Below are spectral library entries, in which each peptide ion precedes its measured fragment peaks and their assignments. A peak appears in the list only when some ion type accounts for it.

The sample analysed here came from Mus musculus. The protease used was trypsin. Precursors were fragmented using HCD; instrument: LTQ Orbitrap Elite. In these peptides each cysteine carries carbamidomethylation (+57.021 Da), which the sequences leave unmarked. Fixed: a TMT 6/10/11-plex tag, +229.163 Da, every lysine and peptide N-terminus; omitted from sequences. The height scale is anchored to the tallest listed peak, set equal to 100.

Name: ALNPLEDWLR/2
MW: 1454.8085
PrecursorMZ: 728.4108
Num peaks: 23
102.055 3 imm E
158.093 13 y1-17
159.092 44 imm W
175.119 69 y1
183.149 11 internal-PL-28
211.144 14 internal-PL
230.170 100 cleaved tag
271.177 15 y2-17
273.213 35 a1
288.202 6 y2
301.207 55 b1
302.114 7 internal-DW
386.297 7 a2
414.292 31 b2
455.214 22 internal-PLED
474.281 55 y3
500.340 14 a3
528.333 61 b3
589.316 10 y4
625.384 6 b4
928.496 8 y7
982.545 13 b7
1025.517 6 y8-17
Posterior probability: 99%

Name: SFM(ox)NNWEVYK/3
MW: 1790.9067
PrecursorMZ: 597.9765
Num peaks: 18
102.055 12 imm E
136.076 90 imm Y
159.092 76 imm W
230.170 60 cleaved tag
317.203 16 b1
376.276 82 y1
436.276 22 a2
464.271 44 b2
539.339 100 y2
547.309 14 b3-64
611.306 27 b3
638.408 52 y3
661.350 16 b4-64
725.351 15 b4
749.441 11 y4-18
767.449 32 y4
775.394 26 b5-64
839.392 31 b5
Posterior probability: 99%

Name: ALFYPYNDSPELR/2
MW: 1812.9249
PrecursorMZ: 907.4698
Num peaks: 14
136.076 10 imm Y
175.119 42 y1
230.171 100 cleaved tag
273.213 30 a1
288.203 25 y2
301.207 59 b1
314.136 12 internal-SPE
386.297 13 a2
414.293 43 b2
490.194 16 internal-PYND
561.359 63 b3
601.332 46 y5
724.423 19 b4
1090.507 18 y9
Posterior probability: 99%

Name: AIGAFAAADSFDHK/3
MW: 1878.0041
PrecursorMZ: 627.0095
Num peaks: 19
110.071 26 imm H
120.081 69 imm F
230.170 50 cleaved tag
257.171 42 y2^2+
273.211 10 a1
301.207 26 b1
314.682 18 y3^2+
376.275 69 y1
414.293 20 b2
431.733 13 y5^2+
471.312 25 b3
513.336 77 y2
542.350 100 b4
661.423 21 a5
689.420 98 b5
760.455 51 b6
775.427 11 y4
831.494 16 b7
1017.554 13 b9
Posterior probability: 99%